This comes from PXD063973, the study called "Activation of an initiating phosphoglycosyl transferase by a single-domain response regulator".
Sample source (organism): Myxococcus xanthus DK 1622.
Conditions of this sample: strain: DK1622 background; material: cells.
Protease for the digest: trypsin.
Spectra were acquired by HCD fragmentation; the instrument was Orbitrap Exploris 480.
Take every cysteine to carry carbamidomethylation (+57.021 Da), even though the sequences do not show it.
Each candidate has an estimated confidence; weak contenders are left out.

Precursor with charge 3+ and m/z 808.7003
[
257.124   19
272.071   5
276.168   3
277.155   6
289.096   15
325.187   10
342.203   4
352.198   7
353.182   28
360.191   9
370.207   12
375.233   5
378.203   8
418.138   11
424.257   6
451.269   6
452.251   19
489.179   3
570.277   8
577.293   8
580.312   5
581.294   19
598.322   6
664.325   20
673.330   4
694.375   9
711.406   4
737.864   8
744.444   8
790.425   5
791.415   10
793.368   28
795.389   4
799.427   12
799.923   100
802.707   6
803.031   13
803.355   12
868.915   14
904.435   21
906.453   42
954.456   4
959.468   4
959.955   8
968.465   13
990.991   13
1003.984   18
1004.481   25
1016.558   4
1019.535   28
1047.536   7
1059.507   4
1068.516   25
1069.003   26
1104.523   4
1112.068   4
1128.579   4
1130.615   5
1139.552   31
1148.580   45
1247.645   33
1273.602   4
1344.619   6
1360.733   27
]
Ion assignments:
* 737.864 = y12++
* 795.389 = y13++
* 868.915 = y14++
* 904.435 = y15++
* 968.465 = y16++
* 1003.984 = y17++
* 1068.516 = y18++
* 289.096 = b2
* 418.138 = b3
* 489.179 = b4
* 959.468 = y16-H2O++
* 959.955 = y16-NH3++
* 1059.507 = y18-H2O++
* 272.071 = b2-NH3
* 802.707 = p-H2O+++
* 803.031 = p-NH3+++
* 1004.481 = y17++ 13C
ID: CQEAQAFDEVWVATDDDRIR
Chance of being right: 90%
Modified residues: only the fixed ones | Formula: C102H154N30O37S | Calculated mass: 2423.0812 Da | Precursor mass error: -0.9 ppm | Explained intensity: 22% | Backbone bonds with an ion: 7 of 19